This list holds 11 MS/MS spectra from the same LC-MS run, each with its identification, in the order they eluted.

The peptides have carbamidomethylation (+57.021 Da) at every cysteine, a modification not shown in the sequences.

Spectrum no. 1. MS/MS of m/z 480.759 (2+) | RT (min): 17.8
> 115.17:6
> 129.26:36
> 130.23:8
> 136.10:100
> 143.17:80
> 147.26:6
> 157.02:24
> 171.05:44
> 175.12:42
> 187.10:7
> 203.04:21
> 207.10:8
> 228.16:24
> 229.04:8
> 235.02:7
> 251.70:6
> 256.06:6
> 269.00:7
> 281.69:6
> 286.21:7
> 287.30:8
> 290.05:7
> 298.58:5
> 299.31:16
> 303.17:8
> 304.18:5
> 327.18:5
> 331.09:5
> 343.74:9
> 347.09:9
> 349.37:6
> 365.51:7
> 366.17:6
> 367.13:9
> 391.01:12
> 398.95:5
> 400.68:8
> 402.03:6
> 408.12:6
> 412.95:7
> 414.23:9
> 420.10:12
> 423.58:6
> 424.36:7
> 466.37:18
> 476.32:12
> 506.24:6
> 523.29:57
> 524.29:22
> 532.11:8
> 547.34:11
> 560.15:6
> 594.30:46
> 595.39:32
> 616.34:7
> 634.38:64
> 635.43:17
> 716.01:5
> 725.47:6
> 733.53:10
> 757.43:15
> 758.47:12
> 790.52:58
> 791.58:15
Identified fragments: 143.17 is a2, 634.38 is y6, 790.52 is y8, 171.05 is b2, 175.12 is y1, 228.16 is b3, 635.43 is y6 isotope, 299.31 is a4, 791.58 is y8 isotope, 476.32 is y4, 547.34 is y5, 733.53 is y7, 414.23 is b5, 616.34 is y6-H2O, 327.18 is b4
Suggested sequence: AVGVSAETAR
Conf.: almost certain, 99%
Formula: C39H69N13O15 | Calculated monoisotopic mass: 959.5036 Da | Protein match: Transcriptional regulator MntR (mntR, A0A1P8QQV4)

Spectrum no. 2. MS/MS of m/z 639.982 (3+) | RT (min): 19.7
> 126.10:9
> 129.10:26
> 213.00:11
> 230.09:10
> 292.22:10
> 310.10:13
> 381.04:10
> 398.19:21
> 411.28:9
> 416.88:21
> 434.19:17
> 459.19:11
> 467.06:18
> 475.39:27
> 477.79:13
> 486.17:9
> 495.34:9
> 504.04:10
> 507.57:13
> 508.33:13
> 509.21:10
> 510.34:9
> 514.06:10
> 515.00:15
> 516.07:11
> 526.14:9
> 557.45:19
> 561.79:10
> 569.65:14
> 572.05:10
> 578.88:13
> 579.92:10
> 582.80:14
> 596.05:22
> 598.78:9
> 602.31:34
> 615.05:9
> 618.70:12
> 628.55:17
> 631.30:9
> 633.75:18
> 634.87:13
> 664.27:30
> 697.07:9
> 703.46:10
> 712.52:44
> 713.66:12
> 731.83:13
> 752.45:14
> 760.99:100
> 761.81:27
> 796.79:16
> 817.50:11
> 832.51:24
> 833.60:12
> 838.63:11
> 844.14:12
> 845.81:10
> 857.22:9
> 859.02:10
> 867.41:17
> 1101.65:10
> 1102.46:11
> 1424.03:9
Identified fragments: 760.99 is y14++, 712.52 is y13++, 602.31 is y17+++, 664.27 is y12++, 475.39 is y13+++, 129.10 is y1-H2O, 398.19 is b4, 434.19 is y8++, 867.41 is y8, 796.79 is y15++, 310.10 is b3-NH3, 817.50 is b8, 1101.65 is y10, 495.34 is b5, 526.14 is b10++, 631.30 is b12-H2O++
Suggested sequence: NPDAPPPKPHPMGYQSGK
Conf.: highly likely, 90%
Formula: C85H128N24O25S | Calculated monoisotopic mass: 1916.9203 Da | Protein match: Uncharacterized protein (KEC54_25970, A0AAX3WN56)

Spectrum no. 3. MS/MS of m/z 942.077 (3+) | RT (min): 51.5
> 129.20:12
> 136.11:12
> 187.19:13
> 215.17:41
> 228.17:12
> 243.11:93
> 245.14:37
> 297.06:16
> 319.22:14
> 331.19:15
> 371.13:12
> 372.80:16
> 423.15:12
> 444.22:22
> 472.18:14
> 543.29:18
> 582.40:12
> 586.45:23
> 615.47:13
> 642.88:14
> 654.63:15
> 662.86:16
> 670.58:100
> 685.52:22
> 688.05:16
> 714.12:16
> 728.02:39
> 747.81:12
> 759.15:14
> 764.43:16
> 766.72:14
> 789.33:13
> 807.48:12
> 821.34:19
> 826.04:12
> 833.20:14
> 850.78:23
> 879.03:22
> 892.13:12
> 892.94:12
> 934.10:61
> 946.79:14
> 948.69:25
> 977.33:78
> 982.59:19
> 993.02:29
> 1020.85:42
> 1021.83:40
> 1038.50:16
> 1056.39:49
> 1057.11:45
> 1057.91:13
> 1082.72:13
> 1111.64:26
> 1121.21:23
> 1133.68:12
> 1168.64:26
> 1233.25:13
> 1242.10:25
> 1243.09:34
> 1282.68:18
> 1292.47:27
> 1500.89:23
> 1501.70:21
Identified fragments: 243.11 is b2, 977.33 is y18++, 1056.39 is y20++, 1020.85 is y19++, 215.17 is a2, 1242.10 is y23++, 948.69 is y17++, 586.45 is b5, 850.78 is y7, 1500.89 is y13, 1501.70 is y13 isotope, 1282.68 is y11, 1038.50 is y9, 319.22 is y3, 1233.25 is y23-H2O++
Suggested sequence: IEVDEQASGPQAVSMEDSTSCFHGSR
Conf.: almost certain, 99%
Formula: C114H178N34O46S2 | Calculated monoisotopic mass: 2823.2076 Da

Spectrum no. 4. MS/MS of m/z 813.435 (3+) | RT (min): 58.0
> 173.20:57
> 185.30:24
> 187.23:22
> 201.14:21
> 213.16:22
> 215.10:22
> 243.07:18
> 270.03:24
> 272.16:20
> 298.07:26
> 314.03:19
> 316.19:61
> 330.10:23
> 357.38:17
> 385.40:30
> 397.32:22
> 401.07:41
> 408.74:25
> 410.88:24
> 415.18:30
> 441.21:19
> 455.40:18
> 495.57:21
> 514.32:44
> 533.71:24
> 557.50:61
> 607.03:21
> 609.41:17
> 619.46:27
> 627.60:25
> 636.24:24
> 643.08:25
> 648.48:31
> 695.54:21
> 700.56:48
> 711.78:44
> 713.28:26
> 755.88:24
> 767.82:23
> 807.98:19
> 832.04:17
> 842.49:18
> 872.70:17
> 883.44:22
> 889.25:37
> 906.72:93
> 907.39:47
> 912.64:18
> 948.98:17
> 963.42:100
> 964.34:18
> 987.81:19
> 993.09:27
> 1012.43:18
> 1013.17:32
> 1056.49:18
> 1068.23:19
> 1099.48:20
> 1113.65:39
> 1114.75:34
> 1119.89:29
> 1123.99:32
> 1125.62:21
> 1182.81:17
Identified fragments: 963.42 is y18++, 906.72 is y17++, 316.19 is b3, 557.50 is y10++, 173.20 is a2, 711.78 is b14++, 514.32 is b5, 1113.65 is y10, 1114.75 is y10 isotope, 415.18 is b4, 1119.89 is y21++, 397.32 is b4-H2O, 201.14 is b2, 607.03 is y11++, 1012.43 is y19++, 609.41 is b6-H2O
Suggested sequence: TVDVVLGNLEDAVPADQKEAARK
Conf.: highly likely, 90%
Formula: C104H176N30O37 | Calculated monoisotopic mass: 2437.2813 Da

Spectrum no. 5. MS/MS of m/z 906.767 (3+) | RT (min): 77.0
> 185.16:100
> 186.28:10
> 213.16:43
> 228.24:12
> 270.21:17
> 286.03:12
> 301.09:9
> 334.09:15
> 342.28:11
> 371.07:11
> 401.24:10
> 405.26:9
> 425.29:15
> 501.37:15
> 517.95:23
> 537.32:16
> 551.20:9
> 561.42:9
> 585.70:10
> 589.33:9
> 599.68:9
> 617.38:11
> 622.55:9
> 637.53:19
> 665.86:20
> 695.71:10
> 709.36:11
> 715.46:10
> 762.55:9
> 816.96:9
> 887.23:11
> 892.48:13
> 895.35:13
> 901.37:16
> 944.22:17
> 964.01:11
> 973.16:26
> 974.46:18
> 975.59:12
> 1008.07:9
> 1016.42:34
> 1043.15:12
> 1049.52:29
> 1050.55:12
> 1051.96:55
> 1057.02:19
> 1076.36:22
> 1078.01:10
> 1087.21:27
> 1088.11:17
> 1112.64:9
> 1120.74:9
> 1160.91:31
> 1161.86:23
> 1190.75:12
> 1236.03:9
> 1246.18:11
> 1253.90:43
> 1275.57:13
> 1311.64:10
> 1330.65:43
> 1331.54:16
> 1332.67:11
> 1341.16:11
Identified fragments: 185.16 is a2, 1051.96 is y20++, 1330.65 is y12, 1253.90 is y24++, 213.16 is b2, 1016.42 is y19++, 1160.91 is y22++, 1087.21 is y21++, 665.86 is y12++, 637.53 is y5 or y11++, 944.22 is y17++, 270.21 is b3, 1331.54 is y12 isotope, 425.29 is y3, 617.38 is b6, 715.46 is y13++
Suggested sequence: LVGEFAASGLVNMVGGCCGTTPDHIR
Conf.: highly likely, 90%
Formula: C114H184N34O37S3 | Calculated monoisotopic mass: 2717.2724 Da

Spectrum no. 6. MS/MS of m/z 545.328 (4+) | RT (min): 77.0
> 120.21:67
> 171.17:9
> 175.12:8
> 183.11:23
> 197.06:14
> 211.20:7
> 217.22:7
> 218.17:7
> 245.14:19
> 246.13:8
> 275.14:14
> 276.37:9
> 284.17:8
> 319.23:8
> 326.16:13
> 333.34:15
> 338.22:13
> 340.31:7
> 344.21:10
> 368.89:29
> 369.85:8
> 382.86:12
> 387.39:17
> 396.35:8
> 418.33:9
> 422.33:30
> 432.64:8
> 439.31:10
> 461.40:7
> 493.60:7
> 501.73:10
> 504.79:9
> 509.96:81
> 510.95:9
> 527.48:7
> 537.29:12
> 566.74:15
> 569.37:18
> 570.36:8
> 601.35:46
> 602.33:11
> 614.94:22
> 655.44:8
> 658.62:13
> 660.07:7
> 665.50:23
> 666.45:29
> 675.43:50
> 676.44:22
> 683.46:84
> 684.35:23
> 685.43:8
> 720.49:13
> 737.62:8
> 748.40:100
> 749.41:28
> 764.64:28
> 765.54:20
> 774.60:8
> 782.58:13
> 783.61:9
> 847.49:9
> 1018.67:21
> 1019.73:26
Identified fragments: 509.96 is y9++, 120.21 is imm F, 675.43 is y6, 764.64 is b7, 665.50 is b6, 614.94 is y11++, 676.44 is y6 isotope, 1018.67 is y9, 566.74 is y10++, 333.34 is b6++, 658.62 is y12++, 382.86 is b7++, 774.60 is y7, 432.64 is b8++, 175.12 is y1, 461.40 is y8++
Suggested sequence: GQRLPLVVSPLPFVPAGFKR
Conf.: almost certain, 99%
Formula: C104H168N28O23 | Calculated monoisotopic mass: 2177.2837 Da | Protein match: aminomethyltransferase (gcvT, A0A2N9AXB7)

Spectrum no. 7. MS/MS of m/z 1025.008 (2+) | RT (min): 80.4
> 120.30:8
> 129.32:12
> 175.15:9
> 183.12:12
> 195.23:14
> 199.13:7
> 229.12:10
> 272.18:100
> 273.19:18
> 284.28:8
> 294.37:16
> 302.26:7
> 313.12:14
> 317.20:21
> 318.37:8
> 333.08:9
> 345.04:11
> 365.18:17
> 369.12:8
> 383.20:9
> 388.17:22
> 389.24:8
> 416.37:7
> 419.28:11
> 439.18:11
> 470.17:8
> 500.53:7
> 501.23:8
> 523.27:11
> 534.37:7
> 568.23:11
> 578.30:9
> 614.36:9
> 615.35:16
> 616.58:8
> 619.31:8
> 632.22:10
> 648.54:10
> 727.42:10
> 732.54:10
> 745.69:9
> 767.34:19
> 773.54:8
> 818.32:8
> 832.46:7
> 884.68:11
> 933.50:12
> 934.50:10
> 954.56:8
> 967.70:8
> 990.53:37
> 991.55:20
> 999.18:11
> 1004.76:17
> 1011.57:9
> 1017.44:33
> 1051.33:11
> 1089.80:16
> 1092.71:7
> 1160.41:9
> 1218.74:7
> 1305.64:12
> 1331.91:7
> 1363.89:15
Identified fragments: 272.18 is y2 or a3, 990.53 is y9, 991.55 is y9 isotope, 1089.80 is y10, 933.50 is y8, 727.42 is b7-H2O, 632.22 is b6, 229.12 is b2, 614.36 is y5, 383.20 is b4-H2O, 175.15 is y1, 1160.41 is y11, 120.30 is imm F, 369.12 is y3-H2O, 500.53 is y4
Suggested sequence: EVATCAISGAVGTFANIDPR
Conf.: almost certain, 99%
Formula: C87H141N25O30S | Calculated monoisotopic mass: 2047.9997 Da

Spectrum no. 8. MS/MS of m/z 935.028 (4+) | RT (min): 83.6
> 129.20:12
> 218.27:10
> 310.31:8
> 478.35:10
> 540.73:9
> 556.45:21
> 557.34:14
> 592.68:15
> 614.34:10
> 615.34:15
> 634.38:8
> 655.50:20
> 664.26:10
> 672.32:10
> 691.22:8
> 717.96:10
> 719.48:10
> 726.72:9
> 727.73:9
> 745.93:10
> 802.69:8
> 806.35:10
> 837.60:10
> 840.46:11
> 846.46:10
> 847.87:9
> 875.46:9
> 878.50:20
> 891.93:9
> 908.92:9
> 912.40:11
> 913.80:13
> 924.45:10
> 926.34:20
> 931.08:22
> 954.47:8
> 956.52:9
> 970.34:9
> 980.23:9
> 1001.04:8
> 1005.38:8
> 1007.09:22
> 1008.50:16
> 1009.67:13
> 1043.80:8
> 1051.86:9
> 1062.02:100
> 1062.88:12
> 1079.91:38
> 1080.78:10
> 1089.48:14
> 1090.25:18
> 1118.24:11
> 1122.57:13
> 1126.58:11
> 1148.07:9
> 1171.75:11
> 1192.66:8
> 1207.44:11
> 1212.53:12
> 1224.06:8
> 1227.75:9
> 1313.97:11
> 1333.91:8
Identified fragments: 1079.91 is y11, 556.45 is y6, 655.50 is b6, 1008.50 is y10, 1089.48 is b21++, 129.20 is y1-H2O, 912.40 is b18++, 664.26 is b13++, 614.34 is b12++, 1080.78 is y11 isotope, 218.27 is y2, 726.72 is b21+++ or b7, 1227.75 is b12, 954.47 is b9, 1192.66 is y12
Suggested sequence: NRLASIALDGTDVASIKPLLKGPTLLAYSSDPVAAAK
Conf.: highly likely, 90%
Formula: C167H282N44O52 | Calculated monoisotopic mass: 3736.0775 Da | Protein match: Large ribosomal subunit protein uL10 (rplJ, A9W8N6)

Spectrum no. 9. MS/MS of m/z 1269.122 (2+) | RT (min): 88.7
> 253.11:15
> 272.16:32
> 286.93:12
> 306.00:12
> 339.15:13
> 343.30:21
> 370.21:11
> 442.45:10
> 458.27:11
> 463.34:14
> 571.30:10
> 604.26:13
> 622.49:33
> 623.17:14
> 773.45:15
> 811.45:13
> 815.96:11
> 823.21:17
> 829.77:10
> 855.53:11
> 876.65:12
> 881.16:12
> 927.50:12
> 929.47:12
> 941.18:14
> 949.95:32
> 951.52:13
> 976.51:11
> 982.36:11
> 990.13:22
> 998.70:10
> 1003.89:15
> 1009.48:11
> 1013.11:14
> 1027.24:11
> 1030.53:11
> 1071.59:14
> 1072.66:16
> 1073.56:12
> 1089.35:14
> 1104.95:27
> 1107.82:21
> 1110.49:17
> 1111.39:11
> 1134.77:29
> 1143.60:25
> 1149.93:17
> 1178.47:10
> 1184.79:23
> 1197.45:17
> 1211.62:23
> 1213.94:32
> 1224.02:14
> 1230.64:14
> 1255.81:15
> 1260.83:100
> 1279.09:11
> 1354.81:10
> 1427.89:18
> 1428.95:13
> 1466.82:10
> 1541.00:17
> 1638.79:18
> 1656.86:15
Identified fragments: 622.49 is b7, 272.16 is y2, 1211.62 is b12, 1184.79 is y11, 343.30 is y3, 1107.82 is y22++, 1427.89 is y14, 1541.00 is y15, 1110.49 is b11, 1255.81 is y12, 773.45 is y7, 253.11 is b2, 1071.59 is y10, 604.26 is b7-H2O, 1428.95 is y14 isotope, 1111.39 is b11 isotope, 1030.53 is y20++, 1466.82 is b15, 571.30 is y5, 442.45 is y4
Suggested sequence: HDAGPGSPYDLTAAIGQISDEVAPR
Conf.: almost certain, 99%
Formula: C109H169N31O39 | Calculated monoisotopic mass: 2536.2194 Da

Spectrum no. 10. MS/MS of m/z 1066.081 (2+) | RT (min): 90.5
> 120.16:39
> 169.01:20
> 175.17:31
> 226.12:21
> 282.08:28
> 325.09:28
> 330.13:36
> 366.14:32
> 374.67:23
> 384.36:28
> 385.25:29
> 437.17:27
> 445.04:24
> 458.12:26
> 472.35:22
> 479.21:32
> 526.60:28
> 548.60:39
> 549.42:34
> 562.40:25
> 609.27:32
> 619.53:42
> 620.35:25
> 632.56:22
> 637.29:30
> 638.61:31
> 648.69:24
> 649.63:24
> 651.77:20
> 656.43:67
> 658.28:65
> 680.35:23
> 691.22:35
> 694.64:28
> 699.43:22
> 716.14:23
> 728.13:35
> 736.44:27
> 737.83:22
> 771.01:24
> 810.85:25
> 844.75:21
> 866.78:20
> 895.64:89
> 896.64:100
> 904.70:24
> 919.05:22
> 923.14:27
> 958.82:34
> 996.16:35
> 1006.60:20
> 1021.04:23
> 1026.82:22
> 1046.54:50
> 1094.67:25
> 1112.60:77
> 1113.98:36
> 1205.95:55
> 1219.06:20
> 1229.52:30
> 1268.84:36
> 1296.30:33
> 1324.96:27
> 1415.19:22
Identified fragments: 895.64 is y9, 656.43 is y6, 120.16 is imm F, 330.13 is b3-H2O, 175.17 is y1, 637.29 is b6, 736.44 is b7, 458.12 is y4, 1094.67 is y11-NH3, 1006.60 is y10-H2O
Suggested sequence: SLFFAAVQGVSEPAAPTALVR
Conf.: highly likely, 90%
Formula: C98H155N25O28 | Calculated monoisotopic mass: 2130.1473 Da | Protein match: Murein endopeptidase K (Mchl_2978, B7KQQ2)

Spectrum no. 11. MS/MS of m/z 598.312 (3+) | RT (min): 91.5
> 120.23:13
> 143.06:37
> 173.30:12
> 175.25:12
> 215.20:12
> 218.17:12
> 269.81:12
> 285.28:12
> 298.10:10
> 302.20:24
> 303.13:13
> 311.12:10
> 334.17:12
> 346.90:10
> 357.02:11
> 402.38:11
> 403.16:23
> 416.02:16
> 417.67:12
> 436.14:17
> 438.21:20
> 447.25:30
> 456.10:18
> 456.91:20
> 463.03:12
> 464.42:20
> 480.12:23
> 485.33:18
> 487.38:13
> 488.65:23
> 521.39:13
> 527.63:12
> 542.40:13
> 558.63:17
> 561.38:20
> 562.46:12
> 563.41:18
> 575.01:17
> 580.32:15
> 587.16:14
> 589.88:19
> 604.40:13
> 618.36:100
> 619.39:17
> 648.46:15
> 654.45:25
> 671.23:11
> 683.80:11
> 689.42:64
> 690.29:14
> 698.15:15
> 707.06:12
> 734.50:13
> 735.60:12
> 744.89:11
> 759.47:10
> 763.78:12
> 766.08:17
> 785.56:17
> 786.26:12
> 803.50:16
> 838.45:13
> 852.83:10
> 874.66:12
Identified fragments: 618.36 is y6, 689.42 is y7, 447.25 is y4, 302.20 is b3, 561.38 is y5, 619.39 is y6 isotope, 690.29 is y7 isotope, 734.50 is b7, 120.23 is imm F, 175.25 is y1
Suggested sequence: STIFDAVGTVLAGNNASR
Conf.: highly likely, 90%
Formula: C76H125N23O27 | Calculated monoisotopic mass: 1791.9115 Da

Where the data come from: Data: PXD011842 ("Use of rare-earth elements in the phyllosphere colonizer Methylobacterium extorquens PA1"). Sampled organism(s): Methylorubrum extorquens PA1. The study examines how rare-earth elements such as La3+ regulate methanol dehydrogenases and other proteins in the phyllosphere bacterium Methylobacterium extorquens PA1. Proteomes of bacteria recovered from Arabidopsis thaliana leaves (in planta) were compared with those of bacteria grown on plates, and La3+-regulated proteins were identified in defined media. The digesting enzyme was trypsin. How were the spectra acquired? On Orbitrap Fusion, using HCD. The fragment scans are low resolution (about ±0.5 m/z).